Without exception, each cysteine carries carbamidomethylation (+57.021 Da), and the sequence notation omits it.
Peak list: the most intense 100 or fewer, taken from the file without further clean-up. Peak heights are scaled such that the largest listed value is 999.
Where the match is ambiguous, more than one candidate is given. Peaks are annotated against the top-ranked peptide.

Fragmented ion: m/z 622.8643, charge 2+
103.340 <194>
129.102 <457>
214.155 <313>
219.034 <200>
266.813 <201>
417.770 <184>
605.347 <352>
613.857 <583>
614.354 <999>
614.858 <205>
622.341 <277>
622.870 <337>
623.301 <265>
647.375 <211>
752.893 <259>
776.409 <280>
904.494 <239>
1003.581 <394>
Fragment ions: 614.354: parent-NH3^2+, 613.857: parent-H2O^2+, 129.102: y1-H2O, 1003.581: y9, 214.155: a2, 776.409: y7, 904.494: y8, 647.375: y6, 614.858: parent-NH3^2+ isotope
Best candidate: QIVKETALSQK (0.90)
Mods: none
Molecular formula: C54H97N15O18
Theoretical neutral mass: 1243.7136 Da
Mass error: +0.4 ppm
Explained intensity: 62%
From protein: RNA helicase (BATR1942_21115, A0ABM5M4F1)
Protein positions: 10-20
Measured neutral mass: 1243.714 Da

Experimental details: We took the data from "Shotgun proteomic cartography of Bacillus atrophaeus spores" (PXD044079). Origin (species): Bacillus atrophaeus ATCC 9372. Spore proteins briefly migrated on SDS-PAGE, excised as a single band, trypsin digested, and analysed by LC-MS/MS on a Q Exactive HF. Recorded for this sample: strain: ATCC 9372; material: spores; extract: SDS-PAGE single band, trypsin digest. Digestion: trypsin. Instrument | Q Exactive HF.